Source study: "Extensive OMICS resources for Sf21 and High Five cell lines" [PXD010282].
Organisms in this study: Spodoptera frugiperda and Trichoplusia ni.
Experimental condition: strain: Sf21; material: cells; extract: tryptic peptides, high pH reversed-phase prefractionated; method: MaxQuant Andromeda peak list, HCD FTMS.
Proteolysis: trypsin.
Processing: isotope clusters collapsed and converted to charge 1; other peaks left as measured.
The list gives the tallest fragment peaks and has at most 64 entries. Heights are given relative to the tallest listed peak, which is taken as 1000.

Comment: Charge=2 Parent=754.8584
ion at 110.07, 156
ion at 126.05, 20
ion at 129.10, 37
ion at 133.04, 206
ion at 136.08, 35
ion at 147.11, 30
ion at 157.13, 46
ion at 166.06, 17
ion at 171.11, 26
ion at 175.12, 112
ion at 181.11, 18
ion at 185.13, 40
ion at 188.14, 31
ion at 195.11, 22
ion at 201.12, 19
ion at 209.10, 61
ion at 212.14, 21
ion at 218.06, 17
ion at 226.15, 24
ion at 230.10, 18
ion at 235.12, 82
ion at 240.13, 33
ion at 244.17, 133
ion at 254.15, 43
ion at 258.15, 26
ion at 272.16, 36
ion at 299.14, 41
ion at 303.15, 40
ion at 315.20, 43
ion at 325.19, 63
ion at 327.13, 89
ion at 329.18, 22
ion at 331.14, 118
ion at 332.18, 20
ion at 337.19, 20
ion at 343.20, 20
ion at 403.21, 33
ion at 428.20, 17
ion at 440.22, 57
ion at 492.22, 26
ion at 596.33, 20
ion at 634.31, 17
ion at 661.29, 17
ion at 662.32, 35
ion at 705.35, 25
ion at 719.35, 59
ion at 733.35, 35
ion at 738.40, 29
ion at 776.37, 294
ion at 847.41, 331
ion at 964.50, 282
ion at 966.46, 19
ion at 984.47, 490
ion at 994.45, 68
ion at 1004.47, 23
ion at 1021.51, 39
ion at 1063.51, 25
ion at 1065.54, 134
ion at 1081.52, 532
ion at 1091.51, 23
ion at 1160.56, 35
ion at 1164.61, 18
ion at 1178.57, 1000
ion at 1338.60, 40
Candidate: LGC[Carbamidomethyl]PPHAGGGIGMER [secure, 99%]
Modifications: carbamidomethylation on C3; Explained intensity: 70%; Bond coverage: 9 of 14; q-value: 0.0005; Measured neutral mass: 1507.702 Da; Residues whose order the peaks leave open: L1-G2, G9-I11, G12-E14
Fragment matches:
ion at 110.07, 156 imm. H
ion at 126.05, 20 ?
ion at 129.10, 37 ?
ion at 133.04, 206 imm. C(cam)
ion at 136.08, 35 ?
ion at 147.11, 30 ?
ion at 157.13, 46 ?
ion at 166.06, 17 ?
ion at 171.11, 26 b2
ion at 175.12, 112 y1
ion at 181.11, 18 int. HA-CO
ion at 185.13, 40 ?
ion at 188.14, 31 ?
ion at 195.11, 22 int. PP
ion at 201.12, 19 ?
ion at 209.10, 61 int. HA
ion at 212.14, 21 ?
ion at 218.06, 17 int. GC[Carbamidomethyl]
ion at 226.15, 24 ?
ion at 230.10, 18 ?
ion at 235.12, 82 int. PH
ion at 240.13, 33 ?
ion at 244.17, 133 ?
ion at 254.15, 43 ?
ion at 258.15, 26 ?
ion at 272.16, 36 ?
ion at 299.14, 41 ?
ion at 303.15, 40 a3
ion at 315.20, 43 ?
ion at 325.19, 63 ?
ion at 327.13, 89 ?
ion at 329.18, 22 ?
ion at 331.14, 118 b3
ion at 332.18, 20 ?
ion at 337.19, 20 ?
ion at 343.20, 20 ?
ion at 403.21, 33 int. PPHA
ion at 428.20, 17 b4
ion at 440.22, 57 ?
ion at 492.22, 26 y4
ion at 596.33, 20 ?
ion at 634.31, 17 ?
ion at 661.29, 17 y13-NH3++
ion at 662.32, 35 ?
ion at 705.35, 25 a7
ion at 719.35, 59 y7
ion at 733.35, 35 b7
ion at 738.40, 29 ?
ion at 776.37, 294 y8
ion at 847.41, 331 y9
ion at 964.50, 282 ?
ion at 966.46, 19 y10-H2O
ion at 984.47, 490 y10
ion at 994.45, 68 ?
ion at 1004.47, 23 ?
ion at 1021.51, 39 ?
ion at 1063.51, 25 y11-H2O
ion at 1065.54, 134 ?
ion at 1081.52, 532 y11
ion at 1091.51, 23 ?
ion at 1160.56, 35 y12-H2O
ion at 1164.61, 18 ?
ion at 1178.57, 1000 y12
ion at 1338.60, 40 y13